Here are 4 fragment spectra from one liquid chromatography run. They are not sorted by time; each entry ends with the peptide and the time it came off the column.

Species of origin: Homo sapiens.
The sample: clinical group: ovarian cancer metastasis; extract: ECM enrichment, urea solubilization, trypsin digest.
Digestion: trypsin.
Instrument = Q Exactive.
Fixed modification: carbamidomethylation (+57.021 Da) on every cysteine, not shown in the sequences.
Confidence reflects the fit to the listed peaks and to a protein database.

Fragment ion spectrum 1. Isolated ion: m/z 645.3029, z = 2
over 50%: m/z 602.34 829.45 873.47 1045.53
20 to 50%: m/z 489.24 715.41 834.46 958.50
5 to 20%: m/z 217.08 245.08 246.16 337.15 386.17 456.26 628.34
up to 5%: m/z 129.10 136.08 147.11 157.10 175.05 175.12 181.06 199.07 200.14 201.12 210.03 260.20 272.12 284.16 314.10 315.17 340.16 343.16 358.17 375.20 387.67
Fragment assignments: 175.12 y1 | 217.08 a2 | 245.08 b2 | 246.16 y2 | 314.10 b3-H2O | 358.17 y3-NH3 | 375.20 y3 | 489.24 y4 | 715.41 y6 | 829.45 y7 | 958.50 y8 | 1045.53 y9
Top hit: DESENLLNQ[+0.9840]AR
Probability correct: 0.95
RT: 61.2 min

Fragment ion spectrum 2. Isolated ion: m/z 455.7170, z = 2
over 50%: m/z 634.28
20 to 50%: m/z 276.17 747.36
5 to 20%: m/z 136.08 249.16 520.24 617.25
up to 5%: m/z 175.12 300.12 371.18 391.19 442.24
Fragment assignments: 136.08 imm. Y | 175.12 y1 | 249.16 a2 | 276.17 y2 | 391.19 b3 | 520.24 b4 | 617.25 b5-H2O | 634.28 y5 | 747.36 y6
Top hit: YLNEDTR
Probability correct: 0.99
RT: 29.1 min

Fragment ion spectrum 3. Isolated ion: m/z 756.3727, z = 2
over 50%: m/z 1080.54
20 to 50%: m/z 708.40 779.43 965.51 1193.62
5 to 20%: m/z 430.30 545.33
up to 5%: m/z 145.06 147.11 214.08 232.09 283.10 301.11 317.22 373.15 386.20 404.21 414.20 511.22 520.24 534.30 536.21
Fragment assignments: 145.06 b2 | 147.11 y1 | 214.08 b3-H2O | 232.09 b3 | 301.11 b4-H2O | 317.22 y3 | 373.15 int(DWA) | 414.20 b5-H2O | 430.30 y4 | 545.33 y5 | 708.40 y6 | 779.43 y7 | 965.51 y8 | 1080.54 y9 | 1193.62 y10
Top hit: SGSSLDWAYDLGIK
Probability correct: 0.99
RT: 102.0 min

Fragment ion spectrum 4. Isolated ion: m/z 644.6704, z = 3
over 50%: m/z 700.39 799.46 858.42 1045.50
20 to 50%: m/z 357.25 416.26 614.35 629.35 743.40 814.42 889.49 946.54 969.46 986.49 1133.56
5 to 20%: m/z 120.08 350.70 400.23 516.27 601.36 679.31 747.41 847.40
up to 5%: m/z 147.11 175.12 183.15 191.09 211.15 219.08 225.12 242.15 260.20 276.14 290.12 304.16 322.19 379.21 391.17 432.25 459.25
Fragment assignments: 120.08 imm. F | 147.11 y1 | 183.15 int(PL-CO) | 211.15 int(PL) | 242.15 int(GLA) | 260.20 y2 | 276.14 int(FQ) | 322.19 b3 | 350.70 b7(2+) | 357.25 y3 | 379.21 int(HGLA) | 400.23 b8(2+) | 459.25 b4 | 516.27 b5 | 601.36 a6 | 614.35 y6 | 629.35 b6 | 700.39 b7 | 743.40 y7 | 799.46 b8 | 858.42 y8 | 946.54 b9 | 969.46 y9-NH3 | 986.49 y9 | 1133.56 y10
Top hit: ALHHGLAVFQDEGAEPLK
Probability correct: 0.99
RT: 66.1 min